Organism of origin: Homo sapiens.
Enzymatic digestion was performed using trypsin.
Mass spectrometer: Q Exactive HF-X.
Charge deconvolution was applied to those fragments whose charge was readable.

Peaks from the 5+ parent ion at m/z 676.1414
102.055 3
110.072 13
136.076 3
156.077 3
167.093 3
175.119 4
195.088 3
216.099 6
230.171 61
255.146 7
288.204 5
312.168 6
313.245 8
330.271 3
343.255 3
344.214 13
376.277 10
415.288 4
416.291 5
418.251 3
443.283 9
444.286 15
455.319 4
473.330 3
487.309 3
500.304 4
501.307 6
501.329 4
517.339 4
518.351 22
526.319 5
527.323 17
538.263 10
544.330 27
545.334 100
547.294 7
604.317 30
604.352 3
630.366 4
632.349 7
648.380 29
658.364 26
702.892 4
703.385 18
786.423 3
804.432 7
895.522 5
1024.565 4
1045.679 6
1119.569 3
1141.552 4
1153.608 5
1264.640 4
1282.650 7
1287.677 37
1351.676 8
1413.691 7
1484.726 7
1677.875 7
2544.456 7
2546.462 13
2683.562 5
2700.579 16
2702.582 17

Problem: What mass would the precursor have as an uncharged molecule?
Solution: In daltons, 3375.671, from (m/z − 1.00728) × 5.

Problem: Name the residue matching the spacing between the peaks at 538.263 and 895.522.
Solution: Taking the difference yields 357.259, in agreement with lysine (K) with a TMT 6/10/11-plex tag, residue mass 357.258.

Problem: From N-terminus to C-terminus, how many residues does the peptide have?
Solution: Its length is 25 residues.

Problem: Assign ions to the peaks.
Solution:
y2: 255.15
y3: 312.17
y5: 538.26
y6: 895.52
y7: 1024.57
y8: 1153.61
y9: 1282.65
y10: 1413.69
y11: 1484.73
b2: 418.25
b3: 547.29
b4: 604.32
b5: 703.39
b6: 804.43
b9(2+): 702.89
b12: 1677.88
y9-H2O: 1264.64
b6-H2O: 786.42
EK(tmt)G-H2O internal: 526.32
EK(tmt)G internal: 544.33
imm(E): 102.06
imm(H): 110.07
tag ion: 230.17

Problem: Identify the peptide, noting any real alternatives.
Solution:
1) (tmt)-TSEGVTNEK(tmt)GTDSQAMEEEK(tmt)PEGHV (0.99)

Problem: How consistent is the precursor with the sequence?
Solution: From the calculated m/z, 676.1415, an error of -0.1 ppm follows.

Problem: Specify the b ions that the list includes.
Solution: b2, b3, b4, b5, b6, b9 and b12.

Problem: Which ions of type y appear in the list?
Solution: y2, y3, y5, y6, y7, y8, y9, y10 and y11.

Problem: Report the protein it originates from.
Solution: Peptidyl-prolyl cis-trans isomerase FKBP5 (FKBP5, Q13451), residues 433 to 457.